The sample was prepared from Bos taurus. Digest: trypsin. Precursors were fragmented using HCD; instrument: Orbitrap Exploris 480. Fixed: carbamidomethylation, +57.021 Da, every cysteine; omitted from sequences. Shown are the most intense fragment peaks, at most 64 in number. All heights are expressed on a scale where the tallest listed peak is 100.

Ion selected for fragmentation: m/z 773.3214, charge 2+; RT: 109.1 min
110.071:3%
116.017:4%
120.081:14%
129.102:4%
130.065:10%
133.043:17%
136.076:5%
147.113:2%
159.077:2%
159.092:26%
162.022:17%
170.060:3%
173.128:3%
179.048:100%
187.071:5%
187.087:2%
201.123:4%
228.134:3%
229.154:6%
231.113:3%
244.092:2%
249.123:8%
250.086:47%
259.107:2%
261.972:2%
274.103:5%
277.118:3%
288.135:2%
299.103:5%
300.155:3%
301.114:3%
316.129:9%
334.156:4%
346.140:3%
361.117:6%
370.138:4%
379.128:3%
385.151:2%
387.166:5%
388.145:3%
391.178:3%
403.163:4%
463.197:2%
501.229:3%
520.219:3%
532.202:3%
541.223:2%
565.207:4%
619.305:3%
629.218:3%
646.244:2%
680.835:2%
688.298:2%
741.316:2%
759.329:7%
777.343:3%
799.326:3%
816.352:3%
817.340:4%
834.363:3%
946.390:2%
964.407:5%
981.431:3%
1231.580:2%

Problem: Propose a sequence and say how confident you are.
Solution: EFSGENLGFWEAC
How sure: 99%

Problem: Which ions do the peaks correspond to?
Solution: 120.081 F immonium; 133.043 C(cam) immonium; 159.077 internal GE-28; 159.092 W immonium; 179.048 y1; 187.071 internal GE; 228.134 internal NL; 244.092 internal EN; 249.123 a2; 250.086 y2; 259.107 b2-18; 274.103 internal SGE; 277.118 b2; 288.135 internal WE-28; 301.114 internal GEN; 316.129 internal WE; 334.156 internal FW; 346.140 b3-18; 361.117 y3-18; 379.128 y3; 387.166 internal WEA; 388.145 internal SGEN; 391.178 internal GFW; 403.163 b4-18; 463.197 internal FWE; 520.219 internal GFWE; 532.202 b5-18; 565.207 y4; 646.244 b6-18; 759.329 b7-18; 777.343 b7; 816.352 b8-18; 817.340 b8-17; 834.363 b8; 964.407 b9-17; 981.431 b9

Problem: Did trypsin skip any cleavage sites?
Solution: None were missed.

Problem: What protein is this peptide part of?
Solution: Regulator of G-protein signaling 9 (RGS9, O46469), residues 320 to 332.

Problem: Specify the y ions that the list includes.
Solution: y1, y2, y3 and y4.

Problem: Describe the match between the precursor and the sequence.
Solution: Theoretical m/z = 773.3194, thus error = +2.6 ppm.